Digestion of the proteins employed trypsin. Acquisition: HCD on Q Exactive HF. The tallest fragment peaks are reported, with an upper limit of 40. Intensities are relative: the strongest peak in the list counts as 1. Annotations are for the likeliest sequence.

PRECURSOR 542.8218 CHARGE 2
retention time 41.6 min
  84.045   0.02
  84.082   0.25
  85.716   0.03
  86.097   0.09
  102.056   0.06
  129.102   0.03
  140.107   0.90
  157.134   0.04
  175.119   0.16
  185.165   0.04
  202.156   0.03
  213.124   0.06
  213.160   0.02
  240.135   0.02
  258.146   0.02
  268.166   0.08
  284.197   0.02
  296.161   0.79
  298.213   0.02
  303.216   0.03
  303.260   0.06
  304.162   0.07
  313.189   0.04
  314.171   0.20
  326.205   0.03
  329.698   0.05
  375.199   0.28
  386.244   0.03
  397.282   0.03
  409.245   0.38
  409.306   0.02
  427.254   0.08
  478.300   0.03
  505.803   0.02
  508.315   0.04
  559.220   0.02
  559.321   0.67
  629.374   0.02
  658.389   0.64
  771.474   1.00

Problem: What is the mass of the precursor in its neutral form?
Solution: 1083.629 Da, obtained as 2 × (m/z − 1.00728).

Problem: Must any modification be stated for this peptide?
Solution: Yes, as follows: propionylation on K2 and propionylation on K5.

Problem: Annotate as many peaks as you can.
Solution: [(175.119, "y1"), (304.162, "y2"), (375.199, "y3"), (559.321, "y4"), (658.389, "y5"), (329.698, "y5++"), (771.474, "y6"), (386.244, "y6++"), (478.300, "y7++"), (314.171, "b2"), (427.254, "b3"), (296.161, "b2-H2O"), (409.245, "b3-H2O"), (508.315, "b4-H2O"), (102.056, "a1"), (185.165, "int. LV-CO"), (213.160, "int. LV"), (284.197, "int. VK[Propionyl]"), (298.213, "int. K[Propionyl]L"), (397.282, "int. K[Propionyl]LV"), (84.045, "E-H2O immonium"), (86.097, "L/I immonium")]

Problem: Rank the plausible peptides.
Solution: EK[Propionyl]LVK[Propionyl]AER (probable, 90%)

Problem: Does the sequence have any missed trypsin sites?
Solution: No missed cleavages.